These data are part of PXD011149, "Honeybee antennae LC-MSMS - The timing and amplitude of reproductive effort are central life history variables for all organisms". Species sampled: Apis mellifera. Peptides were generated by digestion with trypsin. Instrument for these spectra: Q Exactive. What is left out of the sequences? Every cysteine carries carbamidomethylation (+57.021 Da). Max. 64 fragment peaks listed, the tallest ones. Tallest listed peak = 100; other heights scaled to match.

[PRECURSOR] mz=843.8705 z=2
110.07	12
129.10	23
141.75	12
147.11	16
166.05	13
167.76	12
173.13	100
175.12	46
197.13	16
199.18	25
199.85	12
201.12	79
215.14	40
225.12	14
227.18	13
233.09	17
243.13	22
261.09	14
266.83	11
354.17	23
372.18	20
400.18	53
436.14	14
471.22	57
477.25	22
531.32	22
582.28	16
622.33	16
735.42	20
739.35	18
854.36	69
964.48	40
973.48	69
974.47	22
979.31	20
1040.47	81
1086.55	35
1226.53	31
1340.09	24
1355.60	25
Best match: TVMEGESVDFDCVAK
Confidence: 0.99
Could also be: none close
Formula: C70H111N17O27S2 | Theoretical neutral mass: 1685.7277 Da | Precursor mass error: -0.7 ppm | Explained intensity: 39% | Protein's organism: Apis mellifera | Observed mass: 1685.726 Da | Residues whose order the peaks leave open: T1-V2, G5-E6, S7-V8, F10-D11, C12-A14
Fragment annotation:
110.07	12 unassigned
129.10	23 y1-H2O
141.75	12 unassigned
147.11	16 y1
166.05	13 unassigned
167.76	12 unassigned
173.13	100 a2
175.12	46 unassigned
197.13	16 unassigned
199.18	25 unassigned
199.85	12 unassigned
201.12	79 b2
215.14	40 unassigned
225.12	14 unassigned
227.18	13 unassigned
233.09	17 unassigned
243.13	22 unassigned
261.09	14 unassigned
266.83	11 unassigned
354.17	23 unassigned
372.18	20 unassigned
400.18	53 unassigned
436.14	14 unassigned
471.22	57 unassigned
477.25	22 y4
531.32	22 unassigned
582.28	16 unassigned
622.33	16 unassigned
735.42	20 unassigned
739.35	18 y6
854.36	69 y7
964.48	40 unassigned
973.48	69 unassigned
974.47	22 unassigned
979.31	20 unassigned
1040.47	81 y9
1086.55	35 unassigned
1226.53	31 y11
1340.09	24 unassigned
1355.60	25 y12